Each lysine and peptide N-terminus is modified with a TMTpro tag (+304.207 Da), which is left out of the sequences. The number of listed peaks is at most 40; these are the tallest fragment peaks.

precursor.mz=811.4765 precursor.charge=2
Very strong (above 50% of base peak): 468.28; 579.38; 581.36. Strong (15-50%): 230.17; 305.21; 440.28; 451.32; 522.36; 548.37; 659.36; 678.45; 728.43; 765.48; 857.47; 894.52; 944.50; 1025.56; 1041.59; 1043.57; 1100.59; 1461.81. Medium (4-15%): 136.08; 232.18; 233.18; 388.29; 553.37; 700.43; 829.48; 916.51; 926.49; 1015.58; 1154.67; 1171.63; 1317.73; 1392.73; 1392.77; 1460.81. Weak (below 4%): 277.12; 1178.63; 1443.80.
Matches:
#1 YIFESVGAK 0.99
Modifications: only the fixed ones
Formula: C64[13C]14H122N12[15N]4O20
Theoretical neutral mass: 1620.9372 Da
Error: +0.7 ppm
Explained intensity: 79%
Bond coverage: 8 of 8
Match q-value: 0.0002
Source protein: Myosin-binding protein C, cardiac-type (Mybpc3, O70468)
Residues: 406-414
Protein's organism: Mus musculus
Order not fixed by the main ion series: none
Fragment assignments:
| m/z | ion |
|---|---|
| 136.08 | Imm-Y |
| 277.12 | internal FE |
| 305.21 | cleaved tag |
| 440.28 | a1+ |
| 451.32 | y1+ |
| 468.28 | b1+ |
| 522.36 | y2+ |
| 553.37 | a2+ |
| 579.38 | y3+ |
| 581.36 | b2+ |
| 678.45 | y4+ |
| 700.43 | a3+ |
| 728.43 | b3+ |
| 765.48 | y5+ |
| 829.48 | a4+ |
| 857.47 | b4+ |
| 894.52 | y6+ |
| 916.51 | a5+ |
| 926.49 | b5-H2O+ |
| 944.50 | b5+ |
| 1015.58 | a6+ |
| 1025.56 | b6-H2O+ |
| 1041.59 | y7+ |
| 1043.57 | b6+ |
| 1100.59 | b7+ |
| 1154.67 | y8+ |
| 1171.63 | b8+ |

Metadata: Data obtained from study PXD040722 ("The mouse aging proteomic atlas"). Material from Mus musculus was analysed. The sample: strain: C57BL/6J; genotype: wild type; mixed in run: ages 6, 15, 24 and 30 months. Cleavage enzyme: trypsin. Instrument of acquisition: Orbitrap Fusion Lumos.